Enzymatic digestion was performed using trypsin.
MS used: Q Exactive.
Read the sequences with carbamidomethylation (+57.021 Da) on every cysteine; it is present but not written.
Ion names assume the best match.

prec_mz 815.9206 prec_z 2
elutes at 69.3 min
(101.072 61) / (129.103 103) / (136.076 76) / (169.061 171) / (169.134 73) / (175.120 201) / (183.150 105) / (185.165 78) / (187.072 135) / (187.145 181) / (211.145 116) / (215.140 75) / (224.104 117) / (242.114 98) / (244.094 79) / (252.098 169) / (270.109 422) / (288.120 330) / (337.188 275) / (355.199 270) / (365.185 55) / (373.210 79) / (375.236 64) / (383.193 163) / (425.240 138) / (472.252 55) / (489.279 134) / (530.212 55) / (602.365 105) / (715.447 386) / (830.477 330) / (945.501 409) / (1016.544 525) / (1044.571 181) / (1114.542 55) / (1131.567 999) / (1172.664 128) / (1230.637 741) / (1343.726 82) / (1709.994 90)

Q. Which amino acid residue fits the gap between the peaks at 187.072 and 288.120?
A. Gap: 101.048 | Match: threonine (T) | Residue mass: 101.048

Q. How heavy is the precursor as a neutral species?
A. 1629.827 Da, i.e. (m/z − 1.00728) × 2.

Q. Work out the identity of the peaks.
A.
y1: 175.120
y3: 375.236
y4: 489.279
y5: 602.365
y6: 715.447
y7: 830.477
y8: 945.501
y9: 1016.544
y10: 1131.567
y11: 1230.637
y12: 1343.726
b2: 187.072
b3: 288.120
y4-NH3: 472.252
y10-NH3: 1114.542
b2-H2O: 169.061
b3-H2O: 270.109
b4-H2O: 383.193
internal TI-CO: 187.145
internal TI: 215.140

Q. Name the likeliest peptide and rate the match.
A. EGTIVDADDLINSLR
Match confidence: confident

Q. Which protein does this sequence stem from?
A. Arginine--tRNA ligase (argS, A0AAE6IVN8, Treponema phagedenis), residues 392 to 406.

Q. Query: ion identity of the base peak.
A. Assignment for m/z 1131.567: y10, i.e. the last 10 residues (DADDLINSLR), charge 1+.